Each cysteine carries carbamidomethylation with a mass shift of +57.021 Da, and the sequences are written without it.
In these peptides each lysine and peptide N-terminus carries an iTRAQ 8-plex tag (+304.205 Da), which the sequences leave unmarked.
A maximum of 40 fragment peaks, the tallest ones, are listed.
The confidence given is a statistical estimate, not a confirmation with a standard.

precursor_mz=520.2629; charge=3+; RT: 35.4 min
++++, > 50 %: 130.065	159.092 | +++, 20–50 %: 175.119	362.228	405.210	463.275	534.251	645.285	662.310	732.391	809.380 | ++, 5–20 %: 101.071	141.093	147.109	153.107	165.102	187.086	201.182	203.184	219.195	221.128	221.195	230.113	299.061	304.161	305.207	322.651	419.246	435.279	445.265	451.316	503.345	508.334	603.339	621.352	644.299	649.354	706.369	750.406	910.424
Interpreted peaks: y1 at 175.12, y2 at 304.16, y3 at 405.21, y4 at 534.25, y5 at 662.31, y6 at 809.38, y7 at 910.42, b1 at 362.23, b2 at 463.28, b3 at 649.35, b4 at 750.41, y5-18 at 644.30, y5-17 at 645.29, y5-18^2+ at 322.65, b2-18 at 445.27, b4-18 at 732.39, a2 at 435.28, imm Q at 101.07, imm W at 159.09
Proposed peptide: GTWTFQETER (near certain)
PTMs: only the fixed ones | Elemental formula: C62[13C]7H103N18[15N]O22 | Calculated mass: 1557.7730 Da | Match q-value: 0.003 | Observed mass: 1557.767 Da

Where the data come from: The specimen is from Penaeus vannamei. Experimental condition: material: hepatopancreas; treatment: white spot syndrome virus infection; time: 12 h post infection. Cleavage enzyme: trypsin. The data come from Q Exactive HF.